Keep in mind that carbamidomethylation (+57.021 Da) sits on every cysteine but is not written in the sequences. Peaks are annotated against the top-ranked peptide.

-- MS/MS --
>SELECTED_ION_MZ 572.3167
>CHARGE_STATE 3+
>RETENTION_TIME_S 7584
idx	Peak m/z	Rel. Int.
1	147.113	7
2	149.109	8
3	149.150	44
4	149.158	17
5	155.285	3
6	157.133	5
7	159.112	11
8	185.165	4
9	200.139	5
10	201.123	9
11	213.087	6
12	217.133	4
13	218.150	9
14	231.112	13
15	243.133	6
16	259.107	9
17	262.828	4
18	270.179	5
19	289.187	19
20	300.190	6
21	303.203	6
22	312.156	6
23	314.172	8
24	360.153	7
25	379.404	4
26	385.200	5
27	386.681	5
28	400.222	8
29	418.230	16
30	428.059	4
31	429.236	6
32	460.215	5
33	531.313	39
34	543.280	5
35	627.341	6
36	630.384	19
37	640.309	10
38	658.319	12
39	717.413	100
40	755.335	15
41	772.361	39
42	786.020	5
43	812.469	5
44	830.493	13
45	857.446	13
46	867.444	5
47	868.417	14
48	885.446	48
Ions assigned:
m/z 717.413: y7
m/z 885.446: b8
m/z 531.313: y5
m/z 772.361: b7
m/z 289.187: y3
m/z 630.384: y6
m/z 418.230: y4
m/z 755.335: b7-NH3
m/z 868.417: b8-NH3
m/z 231.112: a2
m/z 830.493: y8
m/z 857.446: a8
m/z 658.319: b6
m/z 640.309: b6-H2O
m/z 259.107: b2
m/z 218.150: y2
m/z 201.123: y2-NH3
m/z 400.222: y4-H2O
m/z 314.172: internal LEA
m/z 147.113: y1
m/z 429.236: internal SVLE
m/z 243.133: internal LE
m/z 300.190: internal LSV
m/z 867.444: b8-H2O
m/z 543.280: b10 2+
m/z 200.139: y2-H2O
m/z 386.681: b7 2+
First choice: (pyro)-EFGDKVNLLSVLEAAK
Conf.: 65%
Close rivals: another sequence or form (confidence 35%)
Observed mass: 1713.928 Da

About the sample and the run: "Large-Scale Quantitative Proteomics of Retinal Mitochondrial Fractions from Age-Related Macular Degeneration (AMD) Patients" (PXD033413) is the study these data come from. This one is from Homo sapiens. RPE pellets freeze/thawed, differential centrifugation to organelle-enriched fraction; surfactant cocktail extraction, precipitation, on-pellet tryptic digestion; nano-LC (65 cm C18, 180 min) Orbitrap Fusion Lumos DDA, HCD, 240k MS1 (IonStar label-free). The sample: material: retinal pigment epithelium, organelle-enriched fraction; clinical group: no AMD (Minnesota Grading System stage 1). Enzymatic digestion was performed using trypsin. Acquired on Orbitrap Fusion Lumos.